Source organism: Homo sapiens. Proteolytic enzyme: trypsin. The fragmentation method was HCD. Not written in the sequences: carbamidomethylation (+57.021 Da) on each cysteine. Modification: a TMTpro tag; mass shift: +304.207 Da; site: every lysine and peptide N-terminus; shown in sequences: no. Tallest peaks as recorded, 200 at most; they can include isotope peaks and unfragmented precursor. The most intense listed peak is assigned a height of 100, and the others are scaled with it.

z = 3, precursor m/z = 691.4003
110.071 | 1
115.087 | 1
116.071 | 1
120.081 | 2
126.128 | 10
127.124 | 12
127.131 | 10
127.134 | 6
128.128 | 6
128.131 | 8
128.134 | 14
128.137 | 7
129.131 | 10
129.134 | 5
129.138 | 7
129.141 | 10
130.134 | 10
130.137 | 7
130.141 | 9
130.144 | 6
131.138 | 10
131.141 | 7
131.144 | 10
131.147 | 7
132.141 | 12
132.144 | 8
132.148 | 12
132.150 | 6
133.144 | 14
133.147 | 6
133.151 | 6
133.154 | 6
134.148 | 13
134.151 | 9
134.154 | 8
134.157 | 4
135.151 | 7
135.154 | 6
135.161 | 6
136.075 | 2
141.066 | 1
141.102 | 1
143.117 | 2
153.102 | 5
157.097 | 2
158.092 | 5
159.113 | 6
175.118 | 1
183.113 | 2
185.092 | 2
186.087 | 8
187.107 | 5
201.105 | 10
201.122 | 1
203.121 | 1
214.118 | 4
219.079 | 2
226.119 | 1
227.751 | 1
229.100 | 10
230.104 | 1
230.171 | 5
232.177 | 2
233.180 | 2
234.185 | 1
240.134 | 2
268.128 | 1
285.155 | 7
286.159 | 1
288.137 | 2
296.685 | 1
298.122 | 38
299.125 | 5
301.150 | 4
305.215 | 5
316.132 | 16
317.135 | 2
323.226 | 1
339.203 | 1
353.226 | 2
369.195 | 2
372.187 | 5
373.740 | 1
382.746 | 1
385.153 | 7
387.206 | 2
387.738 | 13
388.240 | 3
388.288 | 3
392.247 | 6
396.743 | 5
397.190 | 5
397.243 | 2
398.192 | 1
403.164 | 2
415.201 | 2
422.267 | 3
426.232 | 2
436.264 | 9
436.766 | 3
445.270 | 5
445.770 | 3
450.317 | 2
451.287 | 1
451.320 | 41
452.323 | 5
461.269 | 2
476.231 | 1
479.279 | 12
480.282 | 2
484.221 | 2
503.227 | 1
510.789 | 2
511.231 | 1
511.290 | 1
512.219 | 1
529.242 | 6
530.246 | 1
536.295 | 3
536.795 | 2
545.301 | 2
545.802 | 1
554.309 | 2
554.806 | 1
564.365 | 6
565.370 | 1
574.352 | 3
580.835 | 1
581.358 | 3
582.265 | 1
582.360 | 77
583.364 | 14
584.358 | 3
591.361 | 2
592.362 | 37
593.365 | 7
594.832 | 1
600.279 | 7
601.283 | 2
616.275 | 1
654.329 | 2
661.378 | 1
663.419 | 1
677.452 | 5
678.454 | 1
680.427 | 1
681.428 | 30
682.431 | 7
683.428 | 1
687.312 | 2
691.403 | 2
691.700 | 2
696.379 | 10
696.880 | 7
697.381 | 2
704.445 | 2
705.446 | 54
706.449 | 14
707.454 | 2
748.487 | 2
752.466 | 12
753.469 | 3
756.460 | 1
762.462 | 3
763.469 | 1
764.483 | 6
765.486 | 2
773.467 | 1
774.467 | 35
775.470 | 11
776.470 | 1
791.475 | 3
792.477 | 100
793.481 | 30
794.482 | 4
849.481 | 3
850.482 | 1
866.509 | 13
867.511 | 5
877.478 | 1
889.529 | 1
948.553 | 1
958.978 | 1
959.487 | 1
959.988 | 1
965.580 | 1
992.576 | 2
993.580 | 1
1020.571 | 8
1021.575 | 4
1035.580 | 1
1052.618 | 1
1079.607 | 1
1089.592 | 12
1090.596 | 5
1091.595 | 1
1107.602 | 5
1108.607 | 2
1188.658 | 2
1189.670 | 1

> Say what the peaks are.
* 451.32 = y(1)+
* 582.36 = y(2)+
* 681.43 = y(3)+
* 752.47 = y(4)+
* 866.51 = y(5)+
* 965.58 = y(6)+
* 1052.62 = y(7)+
* 392.25 = b(1)+
* 479.28 = b(2)+
* 592.36 = b(3)+
* 705.45 = b(4)+
* 792.48 = b(5)+
* 889.53 = b(6)+
* 1020.57 = b(7)+
* 1107.60 = b(8)+
* 663.42 = y(3)-H2O+
* 849.48 = y(5)-NH3+
* 948.55 = y(6)-NH3+
* 1035.58 = y(7)-NH3+
* 461.27 = b(2)-H2O+
* 574.35 = b(3)-H2O+
* 774.47 = b(5)-H2O+
* 1089.59 = b(8)-H2O+
* 1188.66 = b(9)-H2O+
* 451.29 = a(2)+
* 564.37 = a(3)+
* 677.45 = a(4)+
* 764.48 = a(5)+
* 992.58 = a(7)+
* 1079.61 = a(8)+
* 157.10 = int(SP-CO)
* 158.09 = int(NA-CO)
* 159.11 = int(SV-CO)
* 183.11 = int(SL-H2O)
* 185.09 = int(SP)
* 186.09 = int(NA)
* 187.11 = int(SV)
* 201.11 = int(PM-CO)
* 201.12 = int(SL)
* 214.12 = int(VN)
* 219.08 = int(MS)
* 229.10 = int(PM)
* 285.16 = int(VNA)
* 298.12 = int(SPM-H2O)
* 301.15 = int(SVN)
* 316.13 = int(SPM)
* 372.19 = int(SVNA)
* 403.16 = int(SPMS)
* 415.20 = int(PMSV)
* 529.24 = int(PMSVN)
* 600.28 = int(PMSVNA)
* 305.22 = whole tag
* 126.13 = reporter ion
* 127.12 = reporter ion
* 127.13 = reporter ion
* 127.13 = reporter ion
* 128.13 = reporter ion
* 128.13 = reporter ion
* 128.13 = reporter ion
* 128.14 = reporter ion
* 129.13 = reporter ion
* 129.13 = reporter ion
* 129.14 = reporter ion
* 129.14 = reporter ion
* 130.13 = reporter ion
* 130.14 = reporter ion
* 130.14 = reporter ion
* 130.14 = reporter ion
* 131.14 = reporter ion
* 131.14 = reporter ion
* 131.14 = reporter ion
* 131.15 = reporter ion
* 132.14 = reporter ion
* 132.14 = reporter ion
* 132.15 = reporter ion
* 132.15 = reporter ion
* 133.14 = reporter ion
* 133.15 = reporter ion
* 133.15 = reporter ion
* 133.15 = reporter ion
* 134.15 = reporter ion
* 134.15 = reporter ion
* 134.15 = reporter ion
* 134.16 = reporter ion
* 135.15 = reporter ion
* 135.15 = reporter ion
* 135.16 = reporter ion
* 230.10 = int(PM) iso1
* 286.16 = int(VNA) iso1
* 299.13 = int(SPM-H2O) iso1
* 317.14 = int(SPM) iso1
* 452.32 = y(1)+ iso1
* 480.28 = b(2)+ iso1
* 530.25 = int(PMSVN) iso1
* 565.37 = a(3)+ iso1
* 583.36 = y(2)+ iso1
* 593.37 = b(3)+ iso1
* 601.28 = int(PMSVNA) iso1
* 678.45 = a(4)+ iso1
* 682.43 = y(3)+ iso1
* 706.45 = b(4)+ iso1
* 707.45 = b(4)+ iso2
* 753.47 = y(4)+ iso1
* 765.49 = a(5)+ iso1
* 775.47 = b(5)-H2O+ iso1
* 776.47 = b(5)-H2O+ iso2
* 793.48 = b(5)+ iso1
* 794.48 = b(5)+ iso2
* 850.48 = y(5)-NH3+ iso1
* 867.51 = y(5)+ iso1
* 993.58 = a(7)+ iso1
* 1021.58 = b(7)+ iso1
* 1090.60 = b(8)-H2O+ iso1
* 1091.60 = b(8)-H2O+ iso2
* 1108.61 = b(8)+ iso1
* 1189.67 = b(9)-H2O+ iso1

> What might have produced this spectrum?
SSLLSPMSVNAVMK
Confidence: probable

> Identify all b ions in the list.
b1, b2, b3, b4, b5, b6, b7 and b8.

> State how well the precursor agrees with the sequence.
Using the theoretical m/z of 691.3962, one obtains an error of +6.0 ppm.

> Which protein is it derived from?
T-complex protein 1 subunit delta (CCT4, P50991), residues 180 to 193.